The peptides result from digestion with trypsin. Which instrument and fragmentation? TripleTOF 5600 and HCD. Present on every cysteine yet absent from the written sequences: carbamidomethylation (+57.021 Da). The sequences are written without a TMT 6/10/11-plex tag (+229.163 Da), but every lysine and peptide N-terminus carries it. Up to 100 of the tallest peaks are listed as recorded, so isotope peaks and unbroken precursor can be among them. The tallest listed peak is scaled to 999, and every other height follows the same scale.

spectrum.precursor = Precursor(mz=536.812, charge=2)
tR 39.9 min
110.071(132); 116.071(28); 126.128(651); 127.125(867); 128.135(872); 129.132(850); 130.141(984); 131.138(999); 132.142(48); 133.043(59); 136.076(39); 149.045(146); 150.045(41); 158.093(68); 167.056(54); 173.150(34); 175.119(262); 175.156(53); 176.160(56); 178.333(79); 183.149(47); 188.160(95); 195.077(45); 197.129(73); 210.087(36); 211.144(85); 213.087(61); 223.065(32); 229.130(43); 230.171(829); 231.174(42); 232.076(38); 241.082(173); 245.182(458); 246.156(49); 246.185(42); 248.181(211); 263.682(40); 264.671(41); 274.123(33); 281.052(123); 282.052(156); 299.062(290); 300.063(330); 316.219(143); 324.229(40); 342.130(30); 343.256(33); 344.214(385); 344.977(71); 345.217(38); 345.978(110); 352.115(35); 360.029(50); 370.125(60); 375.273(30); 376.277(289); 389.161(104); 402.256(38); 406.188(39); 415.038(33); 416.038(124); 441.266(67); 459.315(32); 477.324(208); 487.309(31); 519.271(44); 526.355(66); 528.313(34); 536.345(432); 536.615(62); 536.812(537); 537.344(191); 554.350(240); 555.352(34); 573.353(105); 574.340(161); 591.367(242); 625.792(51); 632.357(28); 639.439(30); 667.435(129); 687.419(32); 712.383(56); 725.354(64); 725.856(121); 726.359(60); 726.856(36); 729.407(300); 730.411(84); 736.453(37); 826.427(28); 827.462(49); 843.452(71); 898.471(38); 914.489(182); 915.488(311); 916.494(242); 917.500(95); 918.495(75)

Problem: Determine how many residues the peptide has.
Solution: Peptide length = 7 residues.

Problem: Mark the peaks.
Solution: 126.128: reporter ion | 127.125: reporter ion | 128.135: reporter ion | 129.132: reporter ion | 130.141: reporter ion | 131.138: reporter ion | 132.142: reporter ion+i | 133.043: imm. C(cam) | 158.093: y1-NH3 | 175.119: y1 | 229.130: y2-NH3 | 230.171: whole tag | 231.174: whole tag+i | 246.156: y2 | 316.219: a1 | 324.229: internal PLI | 344.214: b1 | 345.217: b1+i | 389.161: y3-NH3 | 406.188: y3 | 441.266: b2 | 519.271: y4 | 526.355: a3 | 536.812: precursor^2 | 554.350: b3 | 555.352: b3+i | 632.357: y5 | 639.439: a4 | 667.435: b4 | 712.383: y6-NH3 | 729.407: y6 | 730.411: y6+i | 827.462: b5

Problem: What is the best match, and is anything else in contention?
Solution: NPLICAR [firm]

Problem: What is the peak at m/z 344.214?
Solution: m/z 344.214, ion b1, the first residue (N), charge 1+.

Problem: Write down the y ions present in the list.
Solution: y1, y2, y3, y4, y5 and y6.